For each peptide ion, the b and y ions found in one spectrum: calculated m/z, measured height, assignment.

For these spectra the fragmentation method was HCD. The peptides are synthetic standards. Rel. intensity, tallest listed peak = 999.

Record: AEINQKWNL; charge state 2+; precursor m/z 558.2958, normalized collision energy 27
132.102 | 80 y1+
201.087 | 629 b2+
246.145 | 110 y2+
314.171 | 90 b3+
401.714 | 50 y6++
428.214 | 40 b4+
432.224 | 40 y3+
458.256 | 999 y7++
556.273 | 60 b5+
560.319 | 180 y4+
684.367 | 40 b6+
688.378 | 160 y5+
802.421 | 460 y6+
870.447 | 140 b7+
915.505 | 440 y7+
984.490 | 80 b8+

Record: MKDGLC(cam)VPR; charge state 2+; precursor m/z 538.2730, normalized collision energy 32
175.119 | 20 y1+
260.143 | 90 b2+
272.172 | 90 y2+
371.240 | 40 y3+
375.170 | 70 b3+
472.753 | 300 y8++
531.271 | 150 y4+
545.275 | 20 b5+
644.355 | 40 y5+
701.376 | 410 y6+
804.374 | 20 b7+
816.403 | 999 y7+
944.498 | 110 y8+

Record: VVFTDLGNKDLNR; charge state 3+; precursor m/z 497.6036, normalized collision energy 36
175.119 | 190 y1+
199.144 | 300 b2+
289.162 | 90 y2+
323.188 | 30 y5++
380.209 | 70 y6++
402.246 | 549 y3+
408.720 | 200 y7++
465.262 | 490 y8++
517.273 | 420 y4+
522.775 | 250 y9++
573.299 | 360 y10++
645.368 | 230 y5+
646.833 | 340 y11++
696.367 | 30 y12++
759.411 | 230 y6+
816.432 | 999 y7+
929.516 | 330 y8+
1044.543 | 350 y9+
1145.591 | 130 y10+

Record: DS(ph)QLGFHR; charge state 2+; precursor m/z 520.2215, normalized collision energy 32
175.119 | 250 y1+
258.638 | 30 y4++
312.178 | 130 y2+
315.180 | 20 y5++
379.209 | 10 y6++
459.246 | 110 y3+
516.268 | 999 y4+
629.352 | 519 y5+
757.410 | 30 y6+

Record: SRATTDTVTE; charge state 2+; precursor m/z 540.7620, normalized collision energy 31
148.060 | 410 y1+
244.140 | 20 b2+
249.108 | 999 y2+
348.177 | 20 y3+
367.177 | 100 b7++
449.224 | 20 y4+
467.235 | 190 b9++
517.273 | 30 b5+
632.300 | 280 b6+
733.348 | 539 b7+
832.416 | 729 b8+
933.464 | 130 b9+

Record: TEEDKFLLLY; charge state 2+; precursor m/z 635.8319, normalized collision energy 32
182.081 | 899 y1+
231.098 | 519 b2+
295.165 | 709 y2+
360.140 | 50 b3+
432.211 | 50 b7++
475.167 | 80 b4+
488.753 | 60 b8++
603.262 | 150 b5+
750.330 | 240 b6+
863.415 | 799 b7+
976.499 | 999 b8+
1040.566 | 180 y8+
1089.583 | 170 b9+

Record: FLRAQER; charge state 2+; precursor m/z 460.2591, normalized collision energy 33
175.119 | 999 y1+
261.160 | 140 b2+
304.162 | 70 y2+
330.183 | 100 y5++
386.725 | 80 y6++
417.261 | 160 b3+
432.220 | 110 y3+
488.298 | 70 b4+
503.257 | 639 y4+
616.357 | 250 b5+
745.399 | 440 b6+

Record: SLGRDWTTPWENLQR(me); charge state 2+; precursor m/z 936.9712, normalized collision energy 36
189.135 | 859 y1+
201.123 | 230 b2+
317.193 | 80 y2+
414.246 | 90 b4+
529.273 | 519 b5+
544.320 | 350 y4+
816.400 | 90 b7+
859.442 | 80 y6+
917.448 | 440 b8+
956.495 | 999 y7+
1057.542 | 320 y8+
1158.590 | 340 y9+
1200.580 | 130 b10+
1329.622 | 220 b11+
1344.670 | 320 y10+
1443.665 | 90 b12+
1459.696 | 110 y11+

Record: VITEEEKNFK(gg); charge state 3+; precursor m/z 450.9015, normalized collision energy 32
213.160 | 819 b2+
261.156 | 869 y1+
314.207 | 70 b3+
390.206 | 100 y5++
408.224 | 709 y2+
519.249 | 130 y7++
522.267 | 230 y3+
569.772 | 130 y8++
650.362 | 420 y4+
779.405 | 480 y5+
908.447 | 999 y6+
1037.490 | 220 y7+
1138.537 | 130 y8+